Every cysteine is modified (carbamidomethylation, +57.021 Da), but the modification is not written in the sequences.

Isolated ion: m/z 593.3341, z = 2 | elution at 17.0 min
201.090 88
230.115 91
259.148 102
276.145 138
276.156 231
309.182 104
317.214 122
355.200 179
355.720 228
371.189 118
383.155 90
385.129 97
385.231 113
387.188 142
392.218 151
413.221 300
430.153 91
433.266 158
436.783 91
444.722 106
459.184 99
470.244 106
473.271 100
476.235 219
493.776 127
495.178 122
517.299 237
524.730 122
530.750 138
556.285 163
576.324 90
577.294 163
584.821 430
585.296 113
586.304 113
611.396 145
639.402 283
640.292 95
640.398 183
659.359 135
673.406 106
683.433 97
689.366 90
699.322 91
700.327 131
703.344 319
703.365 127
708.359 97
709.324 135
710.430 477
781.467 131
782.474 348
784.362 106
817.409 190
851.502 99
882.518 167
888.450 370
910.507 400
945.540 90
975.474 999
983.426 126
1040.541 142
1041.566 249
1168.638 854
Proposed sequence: RAANILAAEEK, 0.99
Modifications: none
Calculated mass: 1184.6513 Da
Error: +1.9 ppm
Explained intensity: 28%
Cleavages seen: 5 of 10
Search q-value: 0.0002
Protein: Glycine--tRNA ligase beta subunit (glyS, Q57EW1)
Protein positions: 669-679
Protein's organism: Brucella abortus
Order not shown by the fragments: R1-N4, E10-K11
What each peak is: [(276.156, "y2 +EK"), (476.235, "y4 +AE"), (413.221, "b4"), (639.402, "b6 +IL"), (710.430, "b7 +A"), (355.720, "b7++"), (781.467, "b8 +A"), (910.507, "b9 +E"), (387.188, "y3-H2O"), (385.231, "a4"), (611.396, "a6"), (882.518, "a9"), (584.821, "p-NH3++")]

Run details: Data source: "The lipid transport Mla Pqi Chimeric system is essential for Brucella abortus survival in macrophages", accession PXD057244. The sample is from Brucella abortus. Sample details: material: cell lysate; extract: Strep-tag affinity pull-down of MpcA (MagStrep XT beads). The proteins had been digested by trypsin. Instrument | timsTOF Pro.